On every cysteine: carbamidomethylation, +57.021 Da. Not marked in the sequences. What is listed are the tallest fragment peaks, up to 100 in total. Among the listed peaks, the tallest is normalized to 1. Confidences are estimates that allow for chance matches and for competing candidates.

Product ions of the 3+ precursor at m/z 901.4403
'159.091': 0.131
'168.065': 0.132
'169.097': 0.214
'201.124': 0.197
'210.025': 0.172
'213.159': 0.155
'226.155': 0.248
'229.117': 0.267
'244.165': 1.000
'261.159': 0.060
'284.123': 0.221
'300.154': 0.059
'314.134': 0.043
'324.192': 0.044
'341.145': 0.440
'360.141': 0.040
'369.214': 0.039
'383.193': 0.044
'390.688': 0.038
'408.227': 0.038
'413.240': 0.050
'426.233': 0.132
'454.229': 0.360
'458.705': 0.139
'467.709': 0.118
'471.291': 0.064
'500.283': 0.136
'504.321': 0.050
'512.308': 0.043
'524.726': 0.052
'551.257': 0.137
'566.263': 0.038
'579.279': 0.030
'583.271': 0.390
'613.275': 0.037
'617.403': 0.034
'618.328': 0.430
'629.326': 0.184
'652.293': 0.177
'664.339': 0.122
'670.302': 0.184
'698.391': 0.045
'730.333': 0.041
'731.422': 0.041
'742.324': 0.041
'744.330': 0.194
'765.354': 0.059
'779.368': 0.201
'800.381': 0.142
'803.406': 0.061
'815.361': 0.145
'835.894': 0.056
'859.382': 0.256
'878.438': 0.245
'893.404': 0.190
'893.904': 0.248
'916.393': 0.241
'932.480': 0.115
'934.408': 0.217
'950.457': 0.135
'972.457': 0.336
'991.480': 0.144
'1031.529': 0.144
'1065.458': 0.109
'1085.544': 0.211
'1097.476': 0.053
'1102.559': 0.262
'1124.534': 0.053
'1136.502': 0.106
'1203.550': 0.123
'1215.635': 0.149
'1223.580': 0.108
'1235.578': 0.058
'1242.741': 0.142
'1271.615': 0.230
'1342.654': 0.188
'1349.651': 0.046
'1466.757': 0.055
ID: [Acetyl]-AGNGLESYTMAVNHLADLTTEEVPK, outside chance, 25%
Observed mass: 2701.299 Da
Peak labels: 226.155 is y2-H2O | 244.165 is y2 | 300.154 is int. GLE | 360.141 is int. TEE | 413.240 is int. LADL | 566.263 is b6-H2O | 744.330 is b14^2 | 803.406 is y7 | 893.904 is b17^2 | 950.457 is b18^2 | 1031.529 is y9 | 1085.544 is y10-NH3 | 1102.559 is y10 | 1124.534 is y20^2 | 1215.635 is y11 | 1466.757 is y13

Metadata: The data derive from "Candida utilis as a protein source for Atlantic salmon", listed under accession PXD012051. Sample from Salmo salar. The sample: material: blood plasma. Digest: trypsin. What were the spectra measured on? Q Exactive.